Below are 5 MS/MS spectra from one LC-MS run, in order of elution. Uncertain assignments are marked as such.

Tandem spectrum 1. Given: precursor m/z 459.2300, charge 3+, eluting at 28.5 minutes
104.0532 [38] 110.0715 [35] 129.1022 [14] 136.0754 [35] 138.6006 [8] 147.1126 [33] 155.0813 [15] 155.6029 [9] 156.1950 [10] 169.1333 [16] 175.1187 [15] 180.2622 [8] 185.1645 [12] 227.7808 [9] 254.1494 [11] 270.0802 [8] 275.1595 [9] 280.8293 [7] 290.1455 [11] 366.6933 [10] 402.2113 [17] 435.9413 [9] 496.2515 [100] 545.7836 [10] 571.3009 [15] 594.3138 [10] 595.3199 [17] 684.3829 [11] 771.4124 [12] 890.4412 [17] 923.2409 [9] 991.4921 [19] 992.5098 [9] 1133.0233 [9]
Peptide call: MGPVTSAHVGTYR (99%)
Modifications: none
Molecular formula: C59H94N18O18S
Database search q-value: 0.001
Neutral mass: 1374.668 Da
Explained peaks:
y1: 175.1187
y4: 496.2515
y5: 595.3199
y6(2+): 366.6933
y7(2+): 402.2113
y8: 890.4412
y9: 991.4921
y10(2+): 545.7836
y11(2+): 594.3138
GP internal: 155.0813
GPV internal: 254.1494
imm M: 104.0532
imm H: 110.0715
imm Y: 136.0754

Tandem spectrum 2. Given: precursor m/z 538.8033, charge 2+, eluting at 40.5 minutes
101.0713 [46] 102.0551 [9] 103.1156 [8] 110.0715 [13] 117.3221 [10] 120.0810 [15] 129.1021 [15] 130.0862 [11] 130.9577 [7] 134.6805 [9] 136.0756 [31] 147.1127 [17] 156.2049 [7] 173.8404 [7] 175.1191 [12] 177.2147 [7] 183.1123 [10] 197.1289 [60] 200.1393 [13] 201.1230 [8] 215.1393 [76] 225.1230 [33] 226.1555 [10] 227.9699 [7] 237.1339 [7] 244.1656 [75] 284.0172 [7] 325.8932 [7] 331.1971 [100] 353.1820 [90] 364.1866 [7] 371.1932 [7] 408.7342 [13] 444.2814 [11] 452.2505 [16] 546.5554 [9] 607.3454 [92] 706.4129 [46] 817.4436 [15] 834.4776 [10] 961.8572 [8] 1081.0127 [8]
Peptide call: ELQVYISPK (99%)
Modifications: none
Molecular formula: C50H81N11O15
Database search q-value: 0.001
Neutral mass: 1075.592 Da
Explained peaks:
y1: 147.1127
y2: 244.1656
y3: 331.1971
y4: 444.2814
y5: 607.3454
y6: 706.4129
y7: 834.4776
b3: 371.1932
y1-18: 129.1021
y1-17: 130.0862
y2-18: 226.1555
y7-17: 817.4436
y7-18(2+): 408.7342
b2-18: 225.1230
b3-18: 353.1820
b4-18: 452.2505
a1: 102.0551
a2: 215.1393
IS-18 internal: 183.1123
IS internal: 201.1230
YIS internal: 364.1866
imm Q: 101.0713
imm Y: 136.0756

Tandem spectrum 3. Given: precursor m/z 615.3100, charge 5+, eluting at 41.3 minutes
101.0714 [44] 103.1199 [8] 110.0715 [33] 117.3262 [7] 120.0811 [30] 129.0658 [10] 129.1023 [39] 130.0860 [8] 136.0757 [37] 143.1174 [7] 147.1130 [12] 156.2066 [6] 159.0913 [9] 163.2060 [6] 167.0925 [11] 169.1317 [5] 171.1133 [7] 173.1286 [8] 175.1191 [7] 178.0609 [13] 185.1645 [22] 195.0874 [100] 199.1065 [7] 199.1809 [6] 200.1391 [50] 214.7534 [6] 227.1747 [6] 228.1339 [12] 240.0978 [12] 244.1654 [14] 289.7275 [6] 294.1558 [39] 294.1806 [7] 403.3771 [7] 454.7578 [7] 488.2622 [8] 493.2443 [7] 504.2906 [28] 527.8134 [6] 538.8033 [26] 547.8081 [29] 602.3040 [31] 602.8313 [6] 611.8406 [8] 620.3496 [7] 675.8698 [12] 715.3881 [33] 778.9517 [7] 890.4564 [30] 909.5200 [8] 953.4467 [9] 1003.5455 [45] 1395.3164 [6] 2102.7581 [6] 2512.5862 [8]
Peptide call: GHVLFRPTVSQQQSCPTCSTSLLNGHFK (90%)
Neutral mass: 3071.514 Da
Explained peaks:
y1: 147.1130
y2: 294.1806
y4: 488.2622
y5: 602.3040
y6: 715.3881
b2: 195.0874
b3: 294.1558
b8(2+): 454.7578
b9(2+): 504.2906
b10(2+): 547.8081
b11(2+): 611.8406
b12(2+): 675.8698
y1-18: 129.1023
y1-17: 130.0860
b10-18(2+): 538.8033
b11-18(2+): 602.8313
a2: 167.0925
PT-28 internal: 171.1133
PT internal: 199.1065
LL-28 internal: 199.1809
LN-28 internal: 200.1391
LL internal: 227.1747
LN internal: 228.1339
imm Q: 101.0714
imm H: 110.0715
imm F: 120.0811

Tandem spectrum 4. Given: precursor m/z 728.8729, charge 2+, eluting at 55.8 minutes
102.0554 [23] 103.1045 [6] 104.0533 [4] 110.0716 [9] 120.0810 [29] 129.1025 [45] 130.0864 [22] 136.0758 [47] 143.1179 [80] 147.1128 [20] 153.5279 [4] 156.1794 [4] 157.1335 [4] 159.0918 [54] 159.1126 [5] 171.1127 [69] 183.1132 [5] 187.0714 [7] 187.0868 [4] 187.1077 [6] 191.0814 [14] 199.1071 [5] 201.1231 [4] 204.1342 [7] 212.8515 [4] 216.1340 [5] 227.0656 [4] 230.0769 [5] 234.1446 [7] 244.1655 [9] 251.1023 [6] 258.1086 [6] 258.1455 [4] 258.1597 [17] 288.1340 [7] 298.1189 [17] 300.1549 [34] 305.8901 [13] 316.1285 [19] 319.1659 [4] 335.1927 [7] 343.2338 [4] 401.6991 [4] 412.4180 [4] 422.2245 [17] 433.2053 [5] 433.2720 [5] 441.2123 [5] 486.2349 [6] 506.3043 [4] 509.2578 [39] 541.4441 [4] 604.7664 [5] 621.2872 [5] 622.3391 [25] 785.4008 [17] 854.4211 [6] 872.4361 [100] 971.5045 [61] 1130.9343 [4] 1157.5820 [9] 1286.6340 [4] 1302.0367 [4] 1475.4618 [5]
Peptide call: unassigned
Neutral mass: 1455.731 Da

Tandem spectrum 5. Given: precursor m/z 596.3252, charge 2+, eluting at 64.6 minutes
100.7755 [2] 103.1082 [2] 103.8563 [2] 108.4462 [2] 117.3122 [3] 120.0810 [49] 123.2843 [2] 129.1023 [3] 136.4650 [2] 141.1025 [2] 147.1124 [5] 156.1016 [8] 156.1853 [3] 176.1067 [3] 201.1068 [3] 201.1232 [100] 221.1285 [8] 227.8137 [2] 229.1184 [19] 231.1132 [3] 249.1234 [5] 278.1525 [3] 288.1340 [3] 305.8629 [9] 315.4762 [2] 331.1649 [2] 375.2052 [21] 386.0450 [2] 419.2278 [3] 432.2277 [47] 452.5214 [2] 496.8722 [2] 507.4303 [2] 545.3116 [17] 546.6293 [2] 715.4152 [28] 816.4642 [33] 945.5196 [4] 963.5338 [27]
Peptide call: DIFTGLIGPMK (99%)
Modifications: none
Molecular formula: C55H90N12O15S
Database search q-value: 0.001
Neutral mass: 1190.636 Da
Explained peaks:
y1: 147.1124
y2: 278.1525
y3: 375.2052
y4: 432.2277
y5: 545.3116
y7: 715.4152
y8: 816.4642
y9: 963.5338
b2: 229.1184
y1-18: 129.1023
y9-18: 945.5196
a2: 201.1232
FT-28 internal: 221.1285
FT-18 internal: 231.1132
FT internal: 249.1234
IFTG internal: 419.2278
imm F: 120.0810

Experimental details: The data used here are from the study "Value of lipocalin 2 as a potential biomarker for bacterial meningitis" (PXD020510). The origin of the sample is Homo sapiens. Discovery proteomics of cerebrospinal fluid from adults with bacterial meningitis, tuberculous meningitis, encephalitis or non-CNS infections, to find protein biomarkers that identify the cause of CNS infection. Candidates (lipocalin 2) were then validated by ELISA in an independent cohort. The enzyme used for digestion was trypsin. Instrument | Q Exactive HF.